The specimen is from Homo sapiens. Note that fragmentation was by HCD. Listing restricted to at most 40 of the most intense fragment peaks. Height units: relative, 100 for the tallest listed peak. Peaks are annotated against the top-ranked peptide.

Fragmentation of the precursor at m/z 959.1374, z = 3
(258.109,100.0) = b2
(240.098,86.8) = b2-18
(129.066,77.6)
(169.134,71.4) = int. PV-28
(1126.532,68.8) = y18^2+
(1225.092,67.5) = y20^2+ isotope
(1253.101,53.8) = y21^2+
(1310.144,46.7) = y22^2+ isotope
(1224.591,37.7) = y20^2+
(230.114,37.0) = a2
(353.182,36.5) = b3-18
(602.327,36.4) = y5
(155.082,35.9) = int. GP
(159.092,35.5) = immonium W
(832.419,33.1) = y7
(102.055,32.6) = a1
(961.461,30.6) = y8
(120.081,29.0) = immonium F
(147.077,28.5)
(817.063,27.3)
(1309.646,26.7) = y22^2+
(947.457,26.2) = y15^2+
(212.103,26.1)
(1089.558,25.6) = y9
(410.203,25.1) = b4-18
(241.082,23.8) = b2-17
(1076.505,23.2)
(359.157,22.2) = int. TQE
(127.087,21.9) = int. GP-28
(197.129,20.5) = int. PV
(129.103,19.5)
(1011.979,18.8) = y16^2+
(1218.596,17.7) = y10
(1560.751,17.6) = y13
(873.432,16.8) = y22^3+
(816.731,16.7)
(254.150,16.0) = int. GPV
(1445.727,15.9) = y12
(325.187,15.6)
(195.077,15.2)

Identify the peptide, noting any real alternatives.
1. EQLGPVTQEFWDNLEKETEGLRQE (high, 99%)